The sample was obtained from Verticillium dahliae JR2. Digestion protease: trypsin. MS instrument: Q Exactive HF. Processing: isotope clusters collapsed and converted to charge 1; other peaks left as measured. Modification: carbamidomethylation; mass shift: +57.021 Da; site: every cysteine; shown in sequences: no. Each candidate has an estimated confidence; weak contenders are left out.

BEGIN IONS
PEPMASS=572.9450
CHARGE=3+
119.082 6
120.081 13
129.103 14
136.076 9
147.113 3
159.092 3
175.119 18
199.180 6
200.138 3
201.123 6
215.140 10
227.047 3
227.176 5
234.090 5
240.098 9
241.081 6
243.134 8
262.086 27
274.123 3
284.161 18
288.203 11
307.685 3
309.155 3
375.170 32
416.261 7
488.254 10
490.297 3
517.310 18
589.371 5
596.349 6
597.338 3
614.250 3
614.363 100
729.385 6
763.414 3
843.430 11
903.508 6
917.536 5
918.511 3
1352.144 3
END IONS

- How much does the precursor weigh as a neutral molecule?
  1715.813 Da, the result of (m/z minus 1.00728) times 3.

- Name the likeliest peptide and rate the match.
  TCLLEQENDPTQLR
Probability: 0.99

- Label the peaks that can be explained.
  [(175.119, "y_1"), (288.203, "y_2"), (416.261, "y_3"), (517.310, "y_4"), (614.363, "y_5"), (307.685, "y_5^2"), (729.385, "y_6"), (843.430, "y_7"), (262.086, "b_2"), (375.170, "b_3"), (488.254, "b_4"), (596.349, "y_5-H2O"), (597.338, "y_5-NH3"), (234.090, "a_2"), (199.180, "internal LL-CO"), (215.140, "internal LE-CO"), (227.176, "internal LL"), (243.134, "internal LE"), (274.123, "internal CL")]